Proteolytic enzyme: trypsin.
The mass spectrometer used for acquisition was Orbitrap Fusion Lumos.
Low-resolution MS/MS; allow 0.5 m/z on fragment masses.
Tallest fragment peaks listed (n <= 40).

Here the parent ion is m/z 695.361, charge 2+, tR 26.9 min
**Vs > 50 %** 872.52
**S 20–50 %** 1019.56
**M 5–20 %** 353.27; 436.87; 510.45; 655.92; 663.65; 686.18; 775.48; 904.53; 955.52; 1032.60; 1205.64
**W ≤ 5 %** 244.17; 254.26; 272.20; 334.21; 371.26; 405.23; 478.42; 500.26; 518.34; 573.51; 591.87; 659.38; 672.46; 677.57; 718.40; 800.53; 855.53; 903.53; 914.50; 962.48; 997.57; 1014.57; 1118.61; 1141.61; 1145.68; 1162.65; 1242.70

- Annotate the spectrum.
  y9+ (872.52), y10+ (1019.56), y10++ (510.45), y12+ (1205.64), y8+ (775.48), y9++ (436.87), b4-H2O+ (353.27), a3+ (244.17), y7+ (718.40), b5-H2O+ (500.26), b3-H2O+ (254.26), a9+ (800.53), b7+ (672.46), b5+ (518.34), a10+ (914.50), y9-NH3+ (855.53), b4+ (371.26), b3+ (272.20), y11+ (1118.61)

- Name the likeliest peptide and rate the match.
  ALSVM(+15.99)PGGVNSSVR 0.99

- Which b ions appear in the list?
  b3, b4, b5 and b7.

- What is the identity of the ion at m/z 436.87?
  m/z 436.87 is labelled y9++, which refers to the last 9 residues (PGGVNSSVR), charge 2+.

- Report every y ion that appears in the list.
  y7, y8, y9, y10, y11 and y12.